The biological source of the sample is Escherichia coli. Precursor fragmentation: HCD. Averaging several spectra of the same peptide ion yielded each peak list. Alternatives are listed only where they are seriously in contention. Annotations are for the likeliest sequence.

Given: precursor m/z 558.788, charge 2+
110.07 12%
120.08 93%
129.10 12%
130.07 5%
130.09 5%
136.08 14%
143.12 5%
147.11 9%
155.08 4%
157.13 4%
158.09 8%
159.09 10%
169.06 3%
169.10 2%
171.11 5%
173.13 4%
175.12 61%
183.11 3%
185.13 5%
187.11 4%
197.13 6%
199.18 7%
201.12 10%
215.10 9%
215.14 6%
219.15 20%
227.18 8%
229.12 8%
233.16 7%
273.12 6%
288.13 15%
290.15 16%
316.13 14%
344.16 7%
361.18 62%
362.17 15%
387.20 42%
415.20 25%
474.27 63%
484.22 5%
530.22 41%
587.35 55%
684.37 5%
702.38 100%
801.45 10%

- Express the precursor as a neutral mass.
  Take the m/z, subtract 1.00728, multiply what remains by 2, and you get 1115.561 Da.

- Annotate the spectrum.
  y_1 175.12, y_2 290.15, y_3 361.18, y_4 474.27, y_5 587.35, y_6 702.38, y_7 801.45, b_2 169.06, b_3 316.13, b_4 415.20, b_5 530.22, y_1-NH3 158.09, y_2-NH3 273.12, y_3-NH3 344.16, y_6-H2O 684.37, a_3 288.13, a_4 387.20, int LA-CO 157.13, int LA 185.13, int VD-CO 187.11, int LL-CO 199.18, int DL-CO 201.12, int VD 215.10, int LL 227.18, int DL 229.12, int FVD 362.17, immonium F 120.08

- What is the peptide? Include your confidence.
  Q[-17.0265]GFVDLLADR
Estimated confidence: 99%

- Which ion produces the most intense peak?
  m/z 702.38, ion y_6, the last 6 residues (DLLADR), charge 1+.